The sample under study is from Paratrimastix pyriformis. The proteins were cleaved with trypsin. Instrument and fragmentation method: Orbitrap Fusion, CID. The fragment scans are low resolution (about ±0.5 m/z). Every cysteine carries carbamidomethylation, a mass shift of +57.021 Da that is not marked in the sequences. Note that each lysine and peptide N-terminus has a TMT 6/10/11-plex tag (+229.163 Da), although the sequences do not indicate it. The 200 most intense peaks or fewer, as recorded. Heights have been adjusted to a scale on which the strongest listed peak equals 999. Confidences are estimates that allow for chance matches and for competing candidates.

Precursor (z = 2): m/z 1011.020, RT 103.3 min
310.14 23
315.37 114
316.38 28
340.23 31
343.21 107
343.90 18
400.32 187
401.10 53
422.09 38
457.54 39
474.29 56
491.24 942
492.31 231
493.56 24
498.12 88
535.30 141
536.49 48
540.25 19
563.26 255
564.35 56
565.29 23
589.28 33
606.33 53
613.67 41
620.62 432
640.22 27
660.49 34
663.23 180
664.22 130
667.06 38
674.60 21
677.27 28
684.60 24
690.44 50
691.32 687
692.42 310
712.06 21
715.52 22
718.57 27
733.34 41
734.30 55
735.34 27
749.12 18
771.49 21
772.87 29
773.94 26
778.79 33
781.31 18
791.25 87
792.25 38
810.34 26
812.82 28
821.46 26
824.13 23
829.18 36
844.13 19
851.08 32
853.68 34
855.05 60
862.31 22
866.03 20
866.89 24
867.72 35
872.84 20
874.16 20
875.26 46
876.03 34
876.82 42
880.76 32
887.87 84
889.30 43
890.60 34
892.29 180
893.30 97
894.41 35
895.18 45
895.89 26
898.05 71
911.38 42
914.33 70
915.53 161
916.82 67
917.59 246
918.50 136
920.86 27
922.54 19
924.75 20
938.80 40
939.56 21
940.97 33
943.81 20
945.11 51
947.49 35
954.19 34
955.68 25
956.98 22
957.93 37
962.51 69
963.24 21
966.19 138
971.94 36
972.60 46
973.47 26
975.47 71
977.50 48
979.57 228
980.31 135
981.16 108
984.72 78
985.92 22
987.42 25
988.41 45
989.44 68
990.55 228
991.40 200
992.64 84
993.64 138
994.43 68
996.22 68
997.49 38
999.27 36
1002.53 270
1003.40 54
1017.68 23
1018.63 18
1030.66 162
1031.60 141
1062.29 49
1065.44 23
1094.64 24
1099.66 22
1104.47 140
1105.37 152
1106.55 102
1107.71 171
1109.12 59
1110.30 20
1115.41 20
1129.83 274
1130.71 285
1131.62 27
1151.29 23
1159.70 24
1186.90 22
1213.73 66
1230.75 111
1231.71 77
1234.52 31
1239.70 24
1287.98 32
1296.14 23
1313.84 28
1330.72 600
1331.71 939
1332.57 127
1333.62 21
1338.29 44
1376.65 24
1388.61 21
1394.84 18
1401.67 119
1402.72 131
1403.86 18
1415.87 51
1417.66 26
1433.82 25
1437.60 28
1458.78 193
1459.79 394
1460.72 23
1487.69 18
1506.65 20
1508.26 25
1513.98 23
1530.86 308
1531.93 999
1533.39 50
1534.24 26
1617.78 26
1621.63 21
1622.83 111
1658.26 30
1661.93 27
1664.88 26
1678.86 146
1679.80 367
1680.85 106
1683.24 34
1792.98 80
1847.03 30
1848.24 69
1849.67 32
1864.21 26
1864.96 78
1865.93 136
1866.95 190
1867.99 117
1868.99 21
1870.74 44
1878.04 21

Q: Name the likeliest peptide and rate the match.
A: IGYGAPEIVTGGADGCVR (very high)

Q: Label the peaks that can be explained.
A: 315.37 = a1; 343.21 = b1; 400.32 = b2; 474.29 = y4-17; 491.24 = y4; 492.31 = y4 isotope; 535.30 = a3; 563.26 = b3; 564.35 = b3 isotope; 589.28 = y5-17; 606.33 = y5; 620.62 = b4; 677.27 = y6; 691.32 = b5; 692.42 = b5 isotope; 734.30 = y7; 735.34 = y7 isotope; 791.25 = y8; 792.25 = y8 isotope; 892.29 = y9; 893.30 = y9 isotope; 917.59 = b7; 918.50 = b7 isotope; 1030.66 = b8; 1104.47 = y11; 1129.83 = b9; 1230.75 = b10; 1231.71 = b10 isotope; 1330.72 = y13; 1401.67 = y14; 1415.87 = b13; 1458.78 = y15; 1530.86 = b14; 1678.86 = y17; 1847.03 = b17